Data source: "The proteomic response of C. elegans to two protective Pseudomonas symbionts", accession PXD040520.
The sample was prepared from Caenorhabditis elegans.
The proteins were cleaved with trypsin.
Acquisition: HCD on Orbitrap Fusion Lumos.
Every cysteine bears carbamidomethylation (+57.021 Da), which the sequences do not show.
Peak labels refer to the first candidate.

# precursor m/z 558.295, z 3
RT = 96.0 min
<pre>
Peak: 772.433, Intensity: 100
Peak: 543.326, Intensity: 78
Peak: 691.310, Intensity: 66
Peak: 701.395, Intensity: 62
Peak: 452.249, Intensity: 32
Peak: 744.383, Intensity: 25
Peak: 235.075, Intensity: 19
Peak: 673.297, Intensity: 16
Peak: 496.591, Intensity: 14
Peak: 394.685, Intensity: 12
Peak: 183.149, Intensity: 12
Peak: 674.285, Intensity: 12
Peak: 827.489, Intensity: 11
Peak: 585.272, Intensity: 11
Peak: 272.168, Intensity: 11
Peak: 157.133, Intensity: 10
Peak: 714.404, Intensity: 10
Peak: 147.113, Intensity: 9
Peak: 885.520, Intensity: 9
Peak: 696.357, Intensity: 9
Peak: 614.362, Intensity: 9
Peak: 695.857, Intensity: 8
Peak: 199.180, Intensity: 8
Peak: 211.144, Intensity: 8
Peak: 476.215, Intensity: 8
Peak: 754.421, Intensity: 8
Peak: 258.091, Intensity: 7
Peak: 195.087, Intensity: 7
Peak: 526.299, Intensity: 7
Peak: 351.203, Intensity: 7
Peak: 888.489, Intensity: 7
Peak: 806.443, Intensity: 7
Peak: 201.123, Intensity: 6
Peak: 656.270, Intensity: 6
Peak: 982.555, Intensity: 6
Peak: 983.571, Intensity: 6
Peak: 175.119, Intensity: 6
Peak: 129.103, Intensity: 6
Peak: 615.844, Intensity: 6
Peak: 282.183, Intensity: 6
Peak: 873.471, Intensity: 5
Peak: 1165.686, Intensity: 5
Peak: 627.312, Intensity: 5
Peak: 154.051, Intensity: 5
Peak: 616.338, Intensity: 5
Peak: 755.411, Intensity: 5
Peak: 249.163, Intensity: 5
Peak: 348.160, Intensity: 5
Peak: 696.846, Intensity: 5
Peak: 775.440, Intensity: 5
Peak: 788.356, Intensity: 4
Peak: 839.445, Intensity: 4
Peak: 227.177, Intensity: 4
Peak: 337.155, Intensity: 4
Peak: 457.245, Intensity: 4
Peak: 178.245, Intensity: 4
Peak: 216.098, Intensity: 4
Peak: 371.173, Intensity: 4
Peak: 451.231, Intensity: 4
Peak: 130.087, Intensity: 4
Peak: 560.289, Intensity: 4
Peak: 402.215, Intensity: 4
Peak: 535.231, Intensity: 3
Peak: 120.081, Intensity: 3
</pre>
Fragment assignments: 175.12 y1 +R; 543.33 y5; 272.17 y5^2+; 614.36 y6 +A; 701.40 y7 +S; 351.20 y7^2+; 772.43 y8 +A; 885.52 y9 +L; 235.08 b2 +SM[+15.9949]; 348.16 b3 +L; 476.22 b5 +GA; 691.31 b7 +TN; 788.36 b8 +P; 526.30 y5-NH3; 754.42 y8-H2O; 755.41 y8-NH3; 627.31 b7-CH4SO; 673.30 b7-H2O; 674.29 b7-NH3; 183.15 PL-CO internal; 211.14 PL internal; 216.10 TN internal; 282.18 PLA internal
Best match: SM[+15.9949]LGATNPLASAPGTIR, 0.99
Modified residues: oxidation on M2
Chemical formula: C70H121N21O24S
Monoisotopic mass: 1671.8614 Da
Intensity explained: 60%
From protein: Nucleoside diphosphate kinase (ndk-1, Q93576)
Protein positions: 89-105
Species: Caenorhabditis elegans
Observed mass: 1671.863 Da
Stretches of unproven order: S1-M2, G4-A5, T6-N7, P13-I16